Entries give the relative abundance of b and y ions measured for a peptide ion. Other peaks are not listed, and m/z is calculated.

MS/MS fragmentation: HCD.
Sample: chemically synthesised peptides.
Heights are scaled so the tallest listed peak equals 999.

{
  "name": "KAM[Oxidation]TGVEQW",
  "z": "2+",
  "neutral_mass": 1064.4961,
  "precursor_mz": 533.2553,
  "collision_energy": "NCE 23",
  "peaks": {"200.139": [12, "b2"],"205.097": [720, "y1"],"302.660": [14, "b6++"],"333.156": [173, "y2"],"347.175": [80, "b3"],"367.181": [110, "b7++"],"431.210": [79, "b8++"],"448.222": [40, "b4"],"462.198": [65, "y3"],"505.244": [27, "b5"],"561.267": [10, "y4"],"604.312": [490, "b6"],"618.288": [14, "y5"],"719.336": [32, "y6"],"733.355": [508, "b7"],"861.413": [999, "b8"]}
}

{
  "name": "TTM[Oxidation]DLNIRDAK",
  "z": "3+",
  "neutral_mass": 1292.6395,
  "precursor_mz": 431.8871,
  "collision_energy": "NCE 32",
  "peaks": {"147.113": [720, "y1"],"203.103": [267, "b2"],"218.150": [999, "y2"],"358.706": [60, "y6++"],"415.248": [206, "y7++"],"472.762": [333, "y8++"],"489.278": [173, "y4"],"546.279": [299, "y9++"],"596.803": [88, "y10++"],"602.362": [98, "y5"],"716.405": [622, "y6"],"829.489": [277, "y7"],"944.516": [259, "y8"]}
}

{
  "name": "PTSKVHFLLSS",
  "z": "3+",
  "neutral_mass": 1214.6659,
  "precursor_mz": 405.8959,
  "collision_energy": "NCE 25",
  "peaks": {"106.050": [139, "y1"],"193.082": [419, "y2"],"199.108": [225, "b2"],"286.140": [31, "b3"],"325.685": [43, "b6++"],"399.219": [276, "b7++"],"414.235": [25, "b4"],"419.250": [41, "y4"],"455.761": [999, "b8++"],"512.303": [529, "b9++"],"513.303": [120, "b5"],"555.819": [165, "b10++"],"650.362": [56, "b6"],"797.430": [47, "b7"],"910.515": [74, "b8"]}
}

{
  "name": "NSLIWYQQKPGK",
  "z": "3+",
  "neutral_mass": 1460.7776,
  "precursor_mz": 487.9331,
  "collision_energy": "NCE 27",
  "peaks": {"147.113": [212, "y1"],"202.082": [248, "b2"],"204.134": [25, "y2"],"301.187": [312, "y3"],"315.166": [255, "b3"],"343.203": [25, "y6++"],"424.735": [224, "y7++"],"428.250": [43, "b4"],"429.282": [106, "y4"],"517.775": [999, "y8++"],"557.341": [184, "y5"],"574.317": [753, "y9++"],"630.859": [338, "y10++"],"658.343": [23, "b11++"],"674.375": [273, "y11++"],"685.399": [216, "y6"],"848.462": [440, "y7"],"1034.542": [172, "y8"]}
}

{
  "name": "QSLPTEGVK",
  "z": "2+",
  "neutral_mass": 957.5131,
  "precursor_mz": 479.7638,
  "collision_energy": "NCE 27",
  "peaks": {"147.113": [148, "y1"],"315.676": [10, "y6++"],"329.182": [47, "b3"],"426.235": [10, "b4"],"533.293": [23, "y5"],"630.346": [999, "y6"],"812.415": [36, "b8"]}
}

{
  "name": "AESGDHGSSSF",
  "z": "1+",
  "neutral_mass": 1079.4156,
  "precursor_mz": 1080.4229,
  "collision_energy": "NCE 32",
  "peaks": {"597.226": [900, "b6"],"621.263": [999, "y6"],"654.248": [687, "b7"],"741.280": [664, "b8"],"828.312": [452, "b9"],"880.343": [488, "y9"],"915.344": [221, "b10"]}
}

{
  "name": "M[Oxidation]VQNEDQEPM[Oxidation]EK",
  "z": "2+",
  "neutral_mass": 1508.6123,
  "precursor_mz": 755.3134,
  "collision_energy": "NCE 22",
  "peaks": {"147.113": [74, "y1"],"247.111": [371, "b2"],"276.155": [56, "y2"],"375.170": [295, "b3"],"423.191": [22, "y3"],"489.213": [98, "b4"],"511.211": [4, "y8++"],"520.244": [999, "y4"],"568.232": [7, "y9++"],"618.255": [242, "b5"],"632.262": [345, "y10++"],"649.286": [225, "y5"],"681.796": [18, "y11++"],"733.282": [119, "b6"],"777.345": [135, "y6"],"861.341": [103, "b7"],"892.372": [239, "y7"],"990.383": [356, "b8"],"1021.414": [128, "y8"],"1087.436": [7, "b9"],"1135.457": [294, "y9"],"1234.471": [20, "b10"],"1263.516": [238, "y10"],"1362.584": [14, "y11"],"1363.514": [38, "b11"]}
}

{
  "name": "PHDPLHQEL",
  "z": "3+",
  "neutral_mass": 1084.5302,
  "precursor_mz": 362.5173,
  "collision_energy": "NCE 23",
  "peaks": {"132.102": [270, "y1"],"175.577": [58, "b3++"],"235.119": [191, "b2"],"349.174": [84, "b6++"],"350.146": [133, "b3"],"413.204": [499, "b7++"],"447.199": [49, "b4"],"477.725": [999, "b8++"],"526.262": [29, "y4"],"560.283": [63, "b5"],"697.342": [112, "b6"]}
}

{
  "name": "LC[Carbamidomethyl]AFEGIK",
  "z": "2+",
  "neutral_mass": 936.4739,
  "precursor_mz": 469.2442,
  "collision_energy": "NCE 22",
  "peaks": {"147.113": [38, "y1"],"260.197": [6, "y2"],"274.122": [393, "b2"],"317.218": [37, "y3"],"345.159": [53, "b3"],"412.702": [175, "y7++"],"446.261": [29, "y4"],"492.228": [7, "b4"],"593.329": [148, "y5"],"621.270": [6, "b5"],"664.366": [999, "y6"],"678.292": [14, "b6"],"791.376": [15, "b7"],"824.397": [463, "y7"]}
}

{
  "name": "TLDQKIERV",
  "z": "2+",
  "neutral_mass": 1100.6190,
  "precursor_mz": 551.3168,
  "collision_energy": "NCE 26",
  "peaks": {"118.086": [18, "y1"],"215.139": [378, "b2"],"274.187": [129, "y2"],"330.166": [268, "b3"],"386.737": [299, "y6++"],"403.230": [169, "y3"],"444.251": [999, "y7++"],"458.225": [132, "b4"],"492.777": [237, "b8++"],"500.793": [219, "y8++"],"516.314": [400, "y4"],"586.320": [37, "b5"],"644.409": [365, "y5"],"699.404": [94, "b6"],"772.468": [351, "y6"],"828.446": [56, "b7"],"887.495": [852, "y7"]}
}

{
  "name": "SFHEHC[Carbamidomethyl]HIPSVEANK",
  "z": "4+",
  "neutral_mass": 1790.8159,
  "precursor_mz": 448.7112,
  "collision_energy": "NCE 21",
  "peaks": {"147.113": [40, "y1"],"231.121": [25, "y4++"],"235.108": [21, "b2"],"261.156": [69, "y2"],"280.656": [85, "y5++"],"312.457": [8, "b7+++"],"319.638": [7, "b5++"],"332.193": [347, "y3"],"350.152": [52, "b8+++"],"372.167": [8, "b3"],"372.698": [442, "y7++"],"382.503": [37, "b9+++"],"411.514": [279, "b10+++"],"444.536": [22, "b11+++"],"461.235": [919, "y4"],"468.182": [449, "b7++"],"474.226": [6, "y12+++"],"487.551": [54, "b12+++"],"501.209": [8, "b4"],"511.230": [111, "b13+++"],"519.912": [90, "y13+++"],"524.725": [567, "b8++"],"560.304": [202, "y5"],"568.935": [30, "y14+++"],"573.251": [43, "b9++"],"577.785": [18, "y10++"],"616.767": [999, "b10++"],"638.268": [7, "b5"],"647.336": [134, "y6"],"666.301": [184, "b11++"],"730.822": [40, "b12++"],"744.389": [142, "y7"],"766.341": [18, "b13++"],"798.299": [9, "b6"],"935.358": [80, "b7"],"1048.442": [55, "b8"]}
}

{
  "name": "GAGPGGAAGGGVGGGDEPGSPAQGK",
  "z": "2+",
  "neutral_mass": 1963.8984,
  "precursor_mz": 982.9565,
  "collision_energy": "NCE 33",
  "peaks": {"147.113": [33, "y1"],"186.087": [29, "b3"],"204.134": [171, "y2"],"283.140": [161, "b4"],"332.193": [192, "y3"],"340.162": [131, "b5"],"397.183": [188, "b6"],"403.230": [101, "y4"],"468.220": [274, "b7"],"500.283": [999, "y5"],"539.257": [140, "b8"],"587.315": [156, "y6"],"644.336": [85, "y7"],"653.300": [46, "b10"],"710.322": [61, "b11"],"741.389": [908, "y8"],"809.390": [93, "b12"],"866.411": [23, "b13"],"870.432": [170, "y9"],"890.416": [64, "y22++"],"918.927": [39, "y23++"],"923.433": [21, "b14"],"1042.480": [64, "y11"],"1095.481": [33, "b16"],"1099.501": [93, "y12"],"1156.523": [345, "y13"],"1224.524": [82, "b17"],"1255.591": [46, "y14"],"1312.613": [72, "y15"],"1369.634": [78, "y16"],"1426.656": [236, "y17"],"1465.630": [30, "b20"],"1497.693": [125, "y18"]}
}